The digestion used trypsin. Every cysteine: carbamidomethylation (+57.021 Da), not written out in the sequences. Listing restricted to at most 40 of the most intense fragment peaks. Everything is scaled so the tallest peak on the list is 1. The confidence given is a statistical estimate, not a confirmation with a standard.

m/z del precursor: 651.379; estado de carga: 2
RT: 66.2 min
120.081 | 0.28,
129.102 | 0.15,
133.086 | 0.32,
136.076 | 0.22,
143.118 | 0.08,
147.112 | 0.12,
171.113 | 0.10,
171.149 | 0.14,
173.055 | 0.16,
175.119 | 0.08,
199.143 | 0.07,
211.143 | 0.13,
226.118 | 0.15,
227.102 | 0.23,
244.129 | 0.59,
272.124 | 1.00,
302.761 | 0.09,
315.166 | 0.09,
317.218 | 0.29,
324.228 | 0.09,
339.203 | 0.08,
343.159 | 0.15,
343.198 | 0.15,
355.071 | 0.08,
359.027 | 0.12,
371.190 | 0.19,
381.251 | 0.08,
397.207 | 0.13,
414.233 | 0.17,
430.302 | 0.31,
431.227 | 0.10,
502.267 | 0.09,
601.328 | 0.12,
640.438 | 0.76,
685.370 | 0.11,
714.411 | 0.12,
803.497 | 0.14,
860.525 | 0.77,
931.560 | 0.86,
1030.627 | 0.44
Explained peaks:
y1: 147.112
y3: 317.218
y4: 430.302
y6: 640.438
y7: 803.497
y8: 860.525
y9: 931.560
y10: 1030.627
b2: 173.055
b3: 272.124
b4: 371.190
y1-H2O: 129.102
a3: 244.129
a4: 343.198
VA-CO internal: 143.118
VA internal: 171.113
VV-CO internal: 171.149
VV internal: 199.143
PL internal: 211.143
PLI internal: 324.228
PLIG internal: 381.251
GYPL internal: 431.227
Y immonium: 136.076
First choice: N(deam)GVVAGYPLIGLK
Confidence in the match: 98%
Other contenders: none in contention
Modified residues: deamidation on N1
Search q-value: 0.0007
Neutral mass: 1300.743 Da